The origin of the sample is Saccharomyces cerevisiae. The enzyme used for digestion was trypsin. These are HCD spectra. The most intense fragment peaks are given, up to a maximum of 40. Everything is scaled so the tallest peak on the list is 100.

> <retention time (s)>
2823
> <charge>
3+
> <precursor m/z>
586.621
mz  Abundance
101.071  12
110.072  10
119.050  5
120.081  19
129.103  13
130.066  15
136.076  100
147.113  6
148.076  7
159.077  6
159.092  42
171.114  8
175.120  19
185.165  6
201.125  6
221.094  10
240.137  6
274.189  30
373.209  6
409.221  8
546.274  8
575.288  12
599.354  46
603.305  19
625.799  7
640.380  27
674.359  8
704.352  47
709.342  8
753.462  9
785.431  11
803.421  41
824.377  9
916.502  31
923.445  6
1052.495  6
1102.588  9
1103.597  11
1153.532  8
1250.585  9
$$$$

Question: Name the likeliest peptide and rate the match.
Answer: YGTGNYWLVTGHYAR, 99%

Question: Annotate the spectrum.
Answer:
110.072  H immonium
136.076  Y immonium
159.077  internal GT
159.092  W immonium
175.120  y_1
201.125  internal VT
221.094  b_2
409.221  y_3
546.274  y_4
603.305  y_5
704.352  y_6
803.421  y_7
916.502  y_8
1102.588  y_9
1103.597  y_9 iso1

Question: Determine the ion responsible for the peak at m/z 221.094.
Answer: m/z 221.094 represents b_2, namely the first 2 residues (YG), charge 1+.

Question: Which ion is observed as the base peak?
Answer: The peak at m/z 136.076 is assigned to Y immonium, which represents the immonium ion of tyrosine.